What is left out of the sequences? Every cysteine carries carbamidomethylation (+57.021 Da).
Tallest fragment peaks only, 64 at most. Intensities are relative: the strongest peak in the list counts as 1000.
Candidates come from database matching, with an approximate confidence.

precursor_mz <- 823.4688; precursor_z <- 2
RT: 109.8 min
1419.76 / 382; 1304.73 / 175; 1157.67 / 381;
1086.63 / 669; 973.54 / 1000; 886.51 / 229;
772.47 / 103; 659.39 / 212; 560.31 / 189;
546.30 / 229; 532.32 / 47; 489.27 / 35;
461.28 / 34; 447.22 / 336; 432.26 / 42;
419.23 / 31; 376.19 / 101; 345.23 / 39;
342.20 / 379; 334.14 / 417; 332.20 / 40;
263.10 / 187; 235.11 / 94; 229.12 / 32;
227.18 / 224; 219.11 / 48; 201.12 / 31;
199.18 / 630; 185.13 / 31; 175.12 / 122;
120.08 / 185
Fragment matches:
y1 +R: 175.12
y3 +GL: 345.23
y4 +S: 432.26
y5 +N: 546.30
y6 +I: 659.39
y7 +L: 772.47
y8 +N: 886.51
y9 +S: 973.54
y10 +I: 1086.63
y11 +A: 1157.67
y12 +F: 1304.73
y13 +D: 1419.76
b2 +LI: 227.18
b3 +D: 342.20
b4 +F: 489.27
b5 +A: 560.31
a2: 199.18
a4: 461.28
a5: 532.32
internal AI: 185.13
internal IS: 201.12
internal FA: 219.11
internal ID: 229.12
internal DF-CO: 235.11
internal DF: 263.10
internal FAI: 332.20
internal DFA: 334.14
internal IDF: 376.19
internal FAIS: 419.23
internal IDFA: 447.22
imm F: 120.08
Candidate peptides:
1. LIDFAISNLINSGLR	99%
Mods: none
Bonds covered: 12 of 14
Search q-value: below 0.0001
Precursor neutral mass: 1644.923 Da
Residues whose order the peaks leave open: G13-L14

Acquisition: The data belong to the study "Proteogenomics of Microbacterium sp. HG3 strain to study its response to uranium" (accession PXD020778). The specimen is from Microbacterium sp. Enzymatic digestion was performed using trypsin. The peptides were measured on Q Exactive HF.